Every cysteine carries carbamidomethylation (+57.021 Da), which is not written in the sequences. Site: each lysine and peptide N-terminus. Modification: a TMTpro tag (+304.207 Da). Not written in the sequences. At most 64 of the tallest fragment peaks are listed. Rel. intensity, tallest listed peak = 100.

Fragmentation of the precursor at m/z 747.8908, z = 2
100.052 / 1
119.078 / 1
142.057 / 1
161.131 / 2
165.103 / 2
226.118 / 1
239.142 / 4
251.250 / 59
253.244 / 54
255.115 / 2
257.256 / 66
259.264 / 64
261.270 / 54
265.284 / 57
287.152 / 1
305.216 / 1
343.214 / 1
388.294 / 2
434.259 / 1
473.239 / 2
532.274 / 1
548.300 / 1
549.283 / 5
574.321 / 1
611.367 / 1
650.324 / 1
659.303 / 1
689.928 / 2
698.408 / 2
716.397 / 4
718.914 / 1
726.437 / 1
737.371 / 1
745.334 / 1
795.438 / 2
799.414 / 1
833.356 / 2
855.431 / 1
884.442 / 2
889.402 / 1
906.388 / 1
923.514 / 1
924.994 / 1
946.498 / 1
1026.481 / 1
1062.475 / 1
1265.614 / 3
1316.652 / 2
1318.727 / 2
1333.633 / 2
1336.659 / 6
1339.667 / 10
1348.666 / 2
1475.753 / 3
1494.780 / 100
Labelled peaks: 946.498 [y5], 434.259 [b1 +E], 549.283 [b2 +D], 650.324 [b3 +T], 737.371 [b4 +S], 884.442 [b5 +F], 1494.780 [p], 305.216 [tag ion]
Hits:
  EDTSFCK (prob. 90%)
Molecular formula: C52[13C]14H105N11[15N]4O21S | Theoretical neutral mass: 1493.7681 Da | Explained intensity: 21% | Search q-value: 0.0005

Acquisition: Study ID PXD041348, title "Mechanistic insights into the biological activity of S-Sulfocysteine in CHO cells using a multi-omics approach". Sample organism: Cricetulus griseus. The sample: run type: fraction series; strain: CHO-K1 GS; material: cells; extract: tryptic peptides, high pH reversed-phase fraction; fraction: fraction 2. Peptides were produced with trypsin as the protease. Instrument used: timsTOF Pro.